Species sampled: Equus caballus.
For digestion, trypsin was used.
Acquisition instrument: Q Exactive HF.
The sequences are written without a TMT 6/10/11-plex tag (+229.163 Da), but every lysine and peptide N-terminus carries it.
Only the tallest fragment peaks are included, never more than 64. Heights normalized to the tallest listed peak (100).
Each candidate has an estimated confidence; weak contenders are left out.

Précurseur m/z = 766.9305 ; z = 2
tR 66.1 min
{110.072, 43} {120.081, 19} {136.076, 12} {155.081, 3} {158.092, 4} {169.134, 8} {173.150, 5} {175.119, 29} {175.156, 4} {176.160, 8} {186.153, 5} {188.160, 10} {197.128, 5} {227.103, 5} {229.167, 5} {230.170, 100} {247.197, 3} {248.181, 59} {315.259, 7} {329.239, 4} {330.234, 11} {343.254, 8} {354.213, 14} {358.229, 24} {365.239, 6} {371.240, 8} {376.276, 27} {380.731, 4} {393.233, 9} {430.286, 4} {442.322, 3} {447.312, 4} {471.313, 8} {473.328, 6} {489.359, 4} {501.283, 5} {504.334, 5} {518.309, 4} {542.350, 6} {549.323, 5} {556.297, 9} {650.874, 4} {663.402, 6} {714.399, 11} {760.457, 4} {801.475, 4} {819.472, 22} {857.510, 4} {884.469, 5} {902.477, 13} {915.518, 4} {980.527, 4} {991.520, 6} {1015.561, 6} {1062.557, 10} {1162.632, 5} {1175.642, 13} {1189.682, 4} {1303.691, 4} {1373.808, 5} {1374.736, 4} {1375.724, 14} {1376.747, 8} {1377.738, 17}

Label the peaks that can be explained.
120.081 -> Imm-F, 158.092 -> y1-NH3, 175.119 -> y1, 230.170 -> whole tag, 330.234 -> a1, 354.213 -> y3-NH3, 358.229 -> b1, 371.240 -> y3, 471.313 -> b2, 501.283 -> y4-NH3, 518.309 -> y4, 542.350 -> b3, 714.399 -> b5, 819.472 -> y7, 884.469 -> b7-H2O, 902.477 -> b7, 991.520 -> y9, 1015.561 -> b8, 1062.557 -> y10, 1162.632 -> b9, 1175.642 -> y11

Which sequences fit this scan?
- QLAGDSTIFPVR 99%

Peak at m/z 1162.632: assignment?
For m/z 1162.632, the assignment is b9: the first 9 residues (QLAGDSTIF), charge 1+.